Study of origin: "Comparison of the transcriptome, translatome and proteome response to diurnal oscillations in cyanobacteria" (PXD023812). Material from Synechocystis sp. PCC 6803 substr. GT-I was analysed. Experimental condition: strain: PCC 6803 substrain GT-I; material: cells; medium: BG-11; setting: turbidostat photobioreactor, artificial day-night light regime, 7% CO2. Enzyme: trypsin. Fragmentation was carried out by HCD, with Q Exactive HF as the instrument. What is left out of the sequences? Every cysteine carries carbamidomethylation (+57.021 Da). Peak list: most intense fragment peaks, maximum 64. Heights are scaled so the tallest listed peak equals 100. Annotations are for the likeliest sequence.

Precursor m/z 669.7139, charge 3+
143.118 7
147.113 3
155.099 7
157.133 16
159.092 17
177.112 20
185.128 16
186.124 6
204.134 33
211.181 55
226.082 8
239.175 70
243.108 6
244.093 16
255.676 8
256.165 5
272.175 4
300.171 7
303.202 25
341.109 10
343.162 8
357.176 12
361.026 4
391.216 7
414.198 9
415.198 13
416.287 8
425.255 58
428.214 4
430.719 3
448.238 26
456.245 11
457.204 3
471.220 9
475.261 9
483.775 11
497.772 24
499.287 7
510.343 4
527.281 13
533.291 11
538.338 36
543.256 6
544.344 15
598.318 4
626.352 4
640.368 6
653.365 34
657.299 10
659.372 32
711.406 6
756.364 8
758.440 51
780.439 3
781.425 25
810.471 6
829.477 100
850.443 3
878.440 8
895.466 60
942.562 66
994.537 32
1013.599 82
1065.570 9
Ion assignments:
* 147.113 = y1 +K
* 204.134 = y2 +G
* 303.202 = y3 +V
* 416.287 = y4 +I
* 544.344 = y5 +Q
* 659.372 = y6 +D
* 758.440 = y7 +V
* 829.477 = y8 +A
* 942.562 = y9 +I
* 1013.599 = y10 +A
* 239.175 = b2 +[+26.0157]-VL
* 425.255 = b3 +W
* 538.338 = b4 +L
* 653.365 = b5 +D
* 781.425 = b6 +Q
* 895.466 = b7 +N
* 994.537 = b8 +V
* 1065.570 = b9 +A
* 186.124 = y2-H2O
* 878.440 = b7-NH3
* 211.181 = a2
* 510.343 = a4
* 157.133 = int. AI-CO
* 185.128 = int. AI
* 243.108 = int. QN
* 244.093 = int. DQ
* 256.165 = int. AIA
* 272.175 = int. LW-CO
* 300.171 = int. LW
* 343.162 = int. VDQ
* 357.176 = int. LDQ
* 414.198 = int. AVDQ
* 415.198 = int. WLD
* 456.245 = int. VDQI
* 457.204 = int. DQNV
* 471.220 = int. LDQN
* 543.256 = int. WLDQ
* 159.092 = immonium W
Putative peptide: [+26.0157]-VLWLDQNVAIAVDQIVGK [high]
Modifications: an acetaldehyde adduct on the N-terminus | Precursor error: -0.1 ppm | Backbone bonds with an ion: 16 of 17 | Source protein: Probable small ribosomal subunit protein cS23 (slr0923, Q55385) | Residues: 18-35 | Species: Synechocystis sp. | Measured neutral mass: 2006.120 Da | Order not fixed by the main ion series: V1-L2